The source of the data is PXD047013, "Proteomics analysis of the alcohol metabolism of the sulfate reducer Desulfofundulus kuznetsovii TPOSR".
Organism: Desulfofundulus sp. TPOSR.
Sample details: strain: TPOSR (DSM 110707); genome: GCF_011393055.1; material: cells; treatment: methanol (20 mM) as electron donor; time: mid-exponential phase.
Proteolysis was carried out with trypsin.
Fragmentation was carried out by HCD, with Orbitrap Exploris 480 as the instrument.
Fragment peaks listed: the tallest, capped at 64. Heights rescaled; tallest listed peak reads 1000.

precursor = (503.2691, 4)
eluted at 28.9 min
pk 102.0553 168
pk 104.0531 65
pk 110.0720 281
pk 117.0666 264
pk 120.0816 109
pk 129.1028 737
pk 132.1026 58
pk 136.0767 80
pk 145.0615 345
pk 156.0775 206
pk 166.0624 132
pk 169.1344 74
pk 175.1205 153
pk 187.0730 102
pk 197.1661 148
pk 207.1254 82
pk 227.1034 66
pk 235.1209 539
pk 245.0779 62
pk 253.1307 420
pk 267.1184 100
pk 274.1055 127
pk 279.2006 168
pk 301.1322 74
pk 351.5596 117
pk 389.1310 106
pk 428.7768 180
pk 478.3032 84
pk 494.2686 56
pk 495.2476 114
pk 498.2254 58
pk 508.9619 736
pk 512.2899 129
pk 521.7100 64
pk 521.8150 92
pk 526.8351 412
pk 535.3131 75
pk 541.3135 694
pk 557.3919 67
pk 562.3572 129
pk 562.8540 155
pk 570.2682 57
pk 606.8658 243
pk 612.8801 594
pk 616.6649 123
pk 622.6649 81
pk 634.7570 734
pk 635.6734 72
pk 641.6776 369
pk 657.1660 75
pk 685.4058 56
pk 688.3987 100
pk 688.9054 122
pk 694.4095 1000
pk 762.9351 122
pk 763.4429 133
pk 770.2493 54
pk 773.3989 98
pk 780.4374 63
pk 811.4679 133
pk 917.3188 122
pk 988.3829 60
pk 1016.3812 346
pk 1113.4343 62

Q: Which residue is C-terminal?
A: R, that is, arginine.

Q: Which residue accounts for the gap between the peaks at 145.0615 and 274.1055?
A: That is a gap of 129.0440, so it matches glutamate (E) (residue mass 129.0426).

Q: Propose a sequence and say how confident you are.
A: SGEDPHYTAPVLADIIRR (almost certain)

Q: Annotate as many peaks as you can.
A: 102.0553 -> Imm-E; 110.0720 -> Imm-H; 117.0666 -> a2; 136.0767 -> Imm-Y; 145.0615 -> b2; 175.1205 -> y1; 187.0730 -> internal-GE; 207.1254 -> internal-PH-CO; 235.1209 -> internal-PH; 245.0779 -> internal-ED; 274.1055 -> b3; 279.2006 -> y4++; 301.1322 -> internal-HY; 351.5596 -> y9+++; 389.1310 -> b4; 428.7768 -> y7++; 478.3032 -> y8++; 508.9619 -> y13+++; 526.8351 -> y9++; 541.3135 -> y14+++; 557.3919 -> y4; 562.3572 -> y10++; 562.8540 -> y10++ M+1; 570.2682 -> internal-PHYTA; 612.8801 -> y11++; 622.6649 -> y16+++; 641.6776 -> y17+++; 685.4058 -> y12-H2O++; 694.4095 -> y12++; 762.9351 -> y13++; 763.4429 -> y13++ M+1; 811.4679 -> y14++

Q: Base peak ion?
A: Identity of m/z 694.4095: y12++ - the last 12 residues (YTAPVLADIIRR), charge 2+.